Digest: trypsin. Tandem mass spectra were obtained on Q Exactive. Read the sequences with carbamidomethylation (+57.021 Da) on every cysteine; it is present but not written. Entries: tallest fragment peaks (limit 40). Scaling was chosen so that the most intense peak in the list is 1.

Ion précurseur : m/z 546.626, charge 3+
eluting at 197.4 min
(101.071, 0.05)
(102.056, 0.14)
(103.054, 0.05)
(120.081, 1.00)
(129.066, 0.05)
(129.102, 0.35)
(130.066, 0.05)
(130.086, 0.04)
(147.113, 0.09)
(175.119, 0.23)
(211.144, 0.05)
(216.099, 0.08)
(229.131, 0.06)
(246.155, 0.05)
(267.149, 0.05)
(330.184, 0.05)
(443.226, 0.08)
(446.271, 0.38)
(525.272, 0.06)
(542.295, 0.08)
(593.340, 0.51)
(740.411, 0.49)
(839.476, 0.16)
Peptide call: TNLNVEQVFFSIAR - 99%
Modified residues: none
Calculated monoisotopic mass: 1636.8573 Da
Explained intensity: 81%
Order not fixed by the main ion series: T1-N2, L3-N4, E6-Q7, S11-I12
Matched peaks: 101.071: immonium Q | 102.056: immonium E | 120.081: immonium F | 175.119: y1 | 216.099: b2 | 229.131: y2-17 | 246.155: y2 | 443.226: b4 | 446.271: y4 | 525.272: b5-17 | 542.295: b5 | 593.340: y5 | 740.411: y6 | 839.476: y7